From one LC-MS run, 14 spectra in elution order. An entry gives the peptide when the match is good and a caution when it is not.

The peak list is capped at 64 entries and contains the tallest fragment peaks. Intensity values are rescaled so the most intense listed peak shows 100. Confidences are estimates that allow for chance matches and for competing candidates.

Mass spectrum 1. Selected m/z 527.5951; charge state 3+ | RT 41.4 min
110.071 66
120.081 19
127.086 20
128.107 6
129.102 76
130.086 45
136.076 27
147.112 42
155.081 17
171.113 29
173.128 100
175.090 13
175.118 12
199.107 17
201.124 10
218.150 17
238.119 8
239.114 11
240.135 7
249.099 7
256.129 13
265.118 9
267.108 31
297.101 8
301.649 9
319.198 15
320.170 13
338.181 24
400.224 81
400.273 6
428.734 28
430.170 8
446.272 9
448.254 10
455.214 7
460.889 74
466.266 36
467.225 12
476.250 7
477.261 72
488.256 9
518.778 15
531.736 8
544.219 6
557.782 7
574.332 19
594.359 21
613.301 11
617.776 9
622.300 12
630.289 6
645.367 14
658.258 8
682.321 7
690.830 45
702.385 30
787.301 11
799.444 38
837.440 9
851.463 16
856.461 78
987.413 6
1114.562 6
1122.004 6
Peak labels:
mz,ion
147.112,y1 +K
218.150,y2 +A
319.198,y3 +T
466.266,y4 +F
594.359,y5 +K
837.440,y7 +NE
476.250,y8 2+ +N
1114.562,y9 +Y
557.782,y9 2+
622.300,y10 2+ +E
690.830,y11 2+ +H
460.889,y11 3+
201.124,b2 +SI
338.181,b3 +H
467.225,b4 +E
630.289,b5 +Y
987.413,b8 +NNE
682.321,b11 2+ +KFT
129.102,y1-H2O
130.086,y1-NH3
448.254,y4-H2O
613.301,y10-H2O 2+
320.170,b3-H2O
173.128,a2
239.114,int HE-CO
249.099,int HE-H2O
267.108,int HE
430.170,int HEY
544.219,int HEYN
110.071,imm H
120.081,imm F
136.076,imm Y
Sequence: SIHEYNNEKFTAK
Confidence in the match: 0.99
Elemental formula: C70H105N19O23

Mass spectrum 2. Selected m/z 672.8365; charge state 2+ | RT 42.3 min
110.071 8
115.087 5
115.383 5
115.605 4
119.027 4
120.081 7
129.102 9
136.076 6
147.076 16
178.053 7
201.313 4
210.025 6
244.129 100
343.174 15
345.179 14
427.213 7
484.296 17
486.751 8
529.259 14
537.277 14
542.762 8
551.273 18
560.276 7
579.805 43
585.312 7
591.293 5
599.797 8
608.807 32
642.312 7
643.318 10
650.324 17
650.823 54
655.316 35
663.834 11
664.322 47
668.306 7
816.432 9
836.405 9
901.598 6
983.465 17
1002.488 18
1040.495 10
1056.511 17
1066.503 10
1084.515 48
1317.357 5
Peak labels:
mz,ion
147.076,y1 +Q
244.129,y2 +P
345.179,y3 +T
816.432,y7
1002.488,y9 +GE
579.805,y10 2+ +R
343.174,b3 +GER
427.213,b8 2+
551.273,b10 2+ +FT
599.797,b11 2+ +P
643.318,y6-NH3
668.306,b6-NH3
836.405,b8-NH3
983.465,b9-NH3
1084.515,b10-NH3
542.762,b10-NH3 2+
591.293,b11-NH3 2+
663.834,parent-H2O 2+
664.322,parent-NH3 2+
120.081,imm F
Sequence: GERGERPAFTPQ
Confidence in the match: 0.99
Elemental formula: C57H89N19O19

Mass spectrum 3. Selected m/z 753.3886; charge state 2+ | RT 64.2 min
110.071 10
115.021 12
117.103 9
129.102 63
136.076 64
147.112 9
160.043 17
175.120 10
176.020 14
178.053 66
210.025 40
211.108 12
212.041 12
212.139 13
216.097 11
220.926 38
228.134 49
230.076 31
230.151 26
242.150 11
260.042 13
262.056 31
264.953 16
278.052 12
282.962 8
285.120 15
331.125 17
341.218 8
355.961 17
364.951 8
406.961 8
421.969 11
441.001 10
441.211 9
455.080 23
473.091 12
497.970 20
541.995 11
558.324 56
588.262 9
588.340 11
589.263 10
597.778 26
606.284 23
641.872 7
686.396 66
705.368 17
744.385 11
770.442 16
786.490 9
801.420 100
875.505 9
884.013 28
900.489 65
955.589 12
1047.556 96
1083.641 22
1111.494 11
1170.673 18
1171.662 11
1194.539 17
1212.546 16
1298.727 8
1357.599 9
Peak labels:
mz,ion
175.120,y1 +R
686.396,y7
801.420,y8 +N(deam)
900.489,y9 +V
1047.556,y10 +F
588.340,y11 2+ +K
230.076,b2 +DN
331.125,b3 +T
606.284,b5 +KF
705.368,b6 +V
441.211,b4-H2O
589.263,b5-NH3
744.385,parent-H2O 2+
228.134,int GAV
Sequence: DNTKFVN(deam)GAVVGQR
Confidence in the match: 0.99
Elemental formula: C64H104N20O22

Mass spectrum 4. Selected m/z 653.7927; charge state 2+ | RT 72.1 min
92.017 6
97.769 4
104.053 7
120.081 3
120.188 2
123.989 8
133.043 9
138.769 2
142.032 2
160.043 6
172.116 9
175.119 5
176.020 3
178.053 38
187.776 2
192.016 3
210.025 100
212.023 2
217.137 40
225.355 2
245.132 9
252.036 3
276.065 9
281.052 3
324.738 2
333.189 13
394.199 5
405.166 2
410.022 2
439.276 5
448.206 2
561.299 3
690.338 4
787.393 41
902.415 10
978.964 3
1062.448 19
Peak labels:
mz,ion
175.119,y1 +R
333.189,y3 +GT
448.206,y4 +D
561.299,y5 +L
690.338,y6 +E
787.393,y7 +P
394.199,y7 2+
902.415,y8 +D
1062.448,y9 +C(cam)
245.132,b2 +MI
405.166,b3 +C(cam)
217.137,a2
276.065,int C(cam)D
104.053,imm M
133.043,imm C(cam)
Sequence: MIC(cam)DPELDGTR
Confidence in the match: 0.99
Elemental formula: C52H87N15O20S2

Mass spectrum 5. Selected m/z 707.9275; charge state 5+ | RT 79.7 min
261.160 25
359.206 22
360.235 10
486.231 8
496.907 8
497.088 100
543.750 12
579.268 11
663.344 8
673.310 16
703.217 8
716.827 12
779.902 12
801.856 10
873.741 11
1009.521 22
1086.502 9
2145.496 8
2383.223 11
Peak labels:
mz,ion
360.235,y3 +KGR
663.344,y6 +TSD
486.231,y9 2+ +GNH
1086.502,y10 +D
543.750,y10 2+
579.268,y11 2+ +A
673.310,y13 2+ +ST
716.827,y14 2+ +S
261.160,b2 +FL
Sequence: FLAPMVEEQTQQKIDNDDSSTADGNHTSDKGR with an M+1 precursor
Confidence in the match: 0.85
Runners-up: none of these 0.15
Elemental formula: C144H228N44O58S

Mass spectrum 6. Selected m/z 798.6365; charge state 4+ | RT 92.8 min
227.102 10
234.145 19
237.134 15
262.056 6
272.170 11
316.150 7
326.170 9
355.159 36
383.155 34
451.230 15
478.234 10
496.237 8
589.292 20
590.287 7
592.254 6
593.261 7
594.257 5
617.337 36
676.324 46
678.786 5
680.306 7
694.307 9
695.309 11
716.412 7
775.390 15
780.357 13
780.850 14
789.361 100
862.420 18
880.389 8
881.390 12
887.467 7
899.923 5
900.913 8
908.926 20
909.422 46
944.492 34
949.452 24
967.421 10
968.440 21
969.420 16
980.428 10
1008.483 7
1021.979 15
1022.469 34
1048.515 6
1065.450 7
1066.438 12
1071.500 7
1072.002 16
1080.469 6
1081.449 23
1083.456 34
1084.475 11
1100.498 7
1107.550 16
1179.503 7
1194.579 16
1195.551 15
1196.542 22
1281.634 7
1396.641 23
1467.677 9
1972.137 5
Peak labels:
mz,ion
589.292,y5
676.324,y6 +S
775.390,y7 +V
862.420,y8 +S
949.452,y9 +S
1048.515,y10 +V
237.134,b2 +VH
451.230,b4 +VD
908.926,b16 2+
1021.979,b18 2+ +PE
1071.500,b19 2+ +V
899.923,b16-H2O 2+
326.170,int PEV
909.422,b16 2+ iso1
1072.002,b19 2+ iso1
Sequence: VHVDPEITENSHVETEPEVVSSVSPTESR with an M+2 precursor
Confidence in the match: 0.85
Runners-up: VHVDPEITEN(deam)SHVETEPEVVSSVSPTESR with an M+1 precursor 0.05
Elemental formula: C134H213N37O53

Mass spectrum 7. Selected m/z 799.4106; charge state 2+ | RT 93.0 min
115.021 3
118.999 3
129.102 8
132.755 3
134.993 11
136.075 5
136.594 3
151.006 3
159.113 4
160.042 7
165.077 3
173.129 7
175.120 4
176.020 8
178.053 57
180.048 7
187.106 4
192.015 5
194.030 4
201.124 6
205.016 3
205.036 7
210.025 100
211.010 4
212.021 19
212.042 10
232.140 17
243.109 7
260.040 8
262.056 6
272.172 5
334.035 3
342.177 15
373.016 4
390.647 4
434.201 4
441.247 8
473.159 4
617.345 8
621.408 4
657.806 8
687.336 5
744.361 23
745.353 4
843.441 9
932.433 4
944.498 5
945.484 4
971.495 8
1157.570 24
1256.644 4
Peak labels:
mz,ion
175.120,y1 +R
232.140,y2 +G
434.201,y4 +SN(deam)
687.336,y7 +PGV
744.361,y8 +G
843.441,y9 +V
971.495,y10 +Q
1157.570,y11 +W
1256.644,y12 +V
342.177,b3 +VNQ
441.247,b4 +V
Sequence: VNQVWQVGPGVSN(deam)GR
Confidence in the match: 0.98
Elemental formula: C69H108N22O22

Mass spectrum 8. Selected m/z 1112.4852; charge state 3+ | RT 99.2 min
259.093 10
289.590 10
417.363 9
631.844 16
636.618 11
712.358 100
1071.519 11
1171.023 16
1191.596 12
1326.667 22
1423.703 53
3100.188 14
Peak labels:
mz,ion
1071.519,y11
1326.667,y14 +PAS
1423.703,y15 +P
712.358,y15 2+
259.093,int EE
Sequence: MYQGAGGEAGGP(ox)GASGMDDDAPPASGGAGPKIEEVD with an M+1 precursor
Confidence in the match: 0.25
Runners-up: MYQGAGGEAGGPGASGM(ox)DDDAPPASGGAGPKIEEVD with an M+1 precursor 0.20; M(ox)YQGAGGEAGGPGASGMDDDAPPASGGAGPKIEEVD with an M+1 precursor 0.15; none of these 0.40

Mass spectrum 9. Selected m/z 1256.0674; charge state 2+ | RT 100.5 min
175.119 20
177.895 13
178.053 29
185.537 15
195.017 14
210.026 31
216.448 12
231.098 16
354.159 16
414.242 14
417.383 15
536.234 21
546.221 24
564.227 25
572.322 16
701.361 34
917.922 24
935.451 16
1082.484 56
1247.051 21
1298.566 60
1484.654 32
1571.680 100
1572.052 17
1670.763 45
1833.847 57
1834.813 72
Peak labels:
mz,ion
175.119,y1 +R
414.242,y4 +PAA
572.322,y6 +SA
701.361,y7 +E
1082.484,y10 +HED
1298.566,y12 +TD
1484.654,y14 +SV
1571.680,y15 +S
1670.763,y16 +V
1833.847,y17 +Y
231.098,b2 +TE
564.227,b5 +EGF
546.221,b5-H2O
536.234,a5
1247.051,parent-NH3 2+
Sequence: TEEGFIYVSSVTDHEDESAPAAR with an M+1 precursor
Confidence in the match: 0.99
Elemental formula: C107H160N28O42

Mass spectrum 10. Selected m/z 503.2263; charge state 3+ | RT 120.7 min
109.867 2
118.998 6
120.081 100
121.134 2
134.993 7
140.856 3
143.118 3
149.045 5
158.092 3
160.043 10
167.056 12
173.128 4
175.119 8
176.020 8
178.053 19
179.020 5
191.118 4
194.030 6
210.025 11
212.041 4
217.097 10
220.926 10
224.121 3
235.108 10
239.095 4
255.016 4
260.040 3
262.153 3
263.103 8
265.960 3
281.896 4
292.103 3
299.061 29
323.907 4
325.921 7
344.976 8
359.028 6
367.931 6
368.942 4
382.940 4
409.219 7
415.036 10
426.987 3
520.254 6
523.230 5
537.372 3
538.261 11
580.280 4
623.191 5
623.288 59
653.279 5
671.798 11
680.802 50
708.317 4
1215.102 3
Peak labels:
mz,ion
175.119,y1 +R
262.153,y2 +S
409.219,y3 +F
538.261,y4 +E
523.230,y8 2+
623.288,y10 2+ +SL
680.802,y11 2+ +D
263.103,b2 +FD
158.092,y1-NH3
520.254,y4-H2O
671.798,y11-H2O 2+
235.108,a2
120.081,imm F
Sequence: FDSLEQLDEFSR and a sodium ion in place of a proton (+21.982 Da), position not fixed by the fragments
Confidence in the match: 0.90

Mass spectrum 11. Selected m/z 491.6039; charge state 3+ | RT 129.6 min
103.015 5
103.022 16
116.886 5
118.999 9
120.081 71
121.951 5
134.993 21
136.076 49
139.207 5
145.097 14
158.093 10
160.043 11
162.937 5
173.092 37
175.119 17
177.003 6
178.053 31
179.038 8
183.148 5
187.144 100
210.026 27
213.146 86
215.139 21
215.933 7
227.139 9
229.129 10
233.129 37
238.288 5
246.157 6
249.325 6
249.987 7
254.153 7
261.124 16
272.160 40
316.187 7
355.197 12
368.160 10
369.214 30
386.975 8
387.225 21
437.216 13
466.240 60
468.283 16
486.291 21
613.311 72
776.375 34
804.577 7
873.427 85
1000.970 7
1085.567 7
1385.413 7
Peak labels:
mz,ion
175.119,y1 +R
246.157,y2 +A
466.240,y4 +GY
613.311,y5 +F
776.375,y6 +Y
873.427,y7 +P
437.216,y7 2+
1085.567,y9 +VI
215.139,b2 +TI
316.187,b3 +T
387.225,b4 +A
486.291,b5 +V
158.093,y1-NH3
229.129,y2-NH3
369.214,b4-H2O
468.283,b5-H2O
187.144,a2
145.097,int TA-CO
173.092,int TA
233.129,int PY-CO
254.153,int TAV-H2O
261.124,int PY
272.160,int TAV
368.160,int YFG
120.081,imm F
136.076,imm Y
Sequence: TITAVIPYFGYAR with an M+1 precursor
Confidence in the match: 0.99
Elemental formula: C71H106N16O18

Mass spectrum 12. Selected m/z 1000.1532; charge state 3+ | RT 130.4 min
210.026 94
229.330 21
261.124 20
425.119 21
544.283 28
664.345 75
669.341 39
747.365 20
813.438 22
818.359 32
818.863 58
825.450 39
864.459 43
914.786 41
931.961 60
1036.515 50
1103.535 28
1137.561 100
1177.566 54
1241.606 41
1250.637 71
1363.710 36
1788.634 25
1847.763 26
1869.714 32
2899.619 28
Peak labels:
mz,ion
664.345,y6
864.459,y8 +TV
1036.515,y10 +GD
1137.561,y11 +T
1250.637,y12 +L
1363.710,y13 +L
931.961,y18 2+
1103.535,y22 2+
818.359,b16 2+
261.124,int PY
818.863,b16 2+ iso1
Sequence: AADPYKFDGGNSAGFHLLTGDTVPASFSR
Confidence in the match: 0.90
Elemental formula: C134H196N36O43

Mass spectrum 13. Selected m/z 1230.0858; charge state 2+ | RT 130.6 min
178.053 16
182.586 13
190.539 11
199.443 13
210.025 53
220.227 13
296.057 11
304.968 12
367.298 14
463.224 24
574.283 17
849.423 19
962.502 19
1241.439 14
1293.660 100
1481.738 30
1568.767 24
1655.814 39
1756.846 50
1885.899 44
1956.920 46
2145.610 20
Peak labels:
mz,ion
463.224,y5
849.423,y8 +SWL
962.502,y9 +L
1293.660,y12 +PAY
1481.738,y14 +ST
1568.767,y15 +S
1655.814,y16 +S
1756.846,y17 +T
1885.899,y18 +E
1956.920,y19 +A
574.283,b7
Sequence: ASSSAVAETSSSTPAYLSWLSGGSR
Confidence in the match: 0.90
Elemental formula: C104H163N29O40

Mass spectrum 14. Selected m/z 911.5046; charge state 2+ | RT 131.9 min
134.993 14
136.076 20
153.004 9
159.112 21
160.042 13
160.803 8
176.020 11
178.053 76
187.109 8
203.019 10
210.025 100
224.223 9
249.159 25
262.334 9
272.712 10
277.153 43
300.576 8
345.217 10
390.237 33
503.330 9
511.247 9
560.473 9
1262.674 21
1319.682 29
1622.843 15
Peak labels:
mz,ion
1262.674,y11
1319.682,y12 +G
277.153,b2 +IY
390.237,b3 +L
503.330,b4 +L
249.159,a2
136.076,imm Y
Sequence: IYLLGPELETANYVVK
Confidence in the match: 0.90
Elemental formula: C86H136N18O25

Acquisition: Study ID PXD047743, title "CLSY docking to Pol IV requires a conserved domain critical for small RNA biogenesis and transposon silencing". The sample comes from Arabidopsis thaliana. Immunoprecipitation and mass spectrometry of Pol IV complexes from Arabidopsis flowers. NRPD1-3xFLAG variants (wild type, CYC to AAA, YPMF to AAAA) were expressed in nrpd1-3 mutants to test association with CLSY proteins. Non-transgenic wild type controls were used for CLSY IPs. Experimental condition: material: flowers, immunoprecipitated. For digestion, trypsin was used. The peptides were measured on Q Exactive.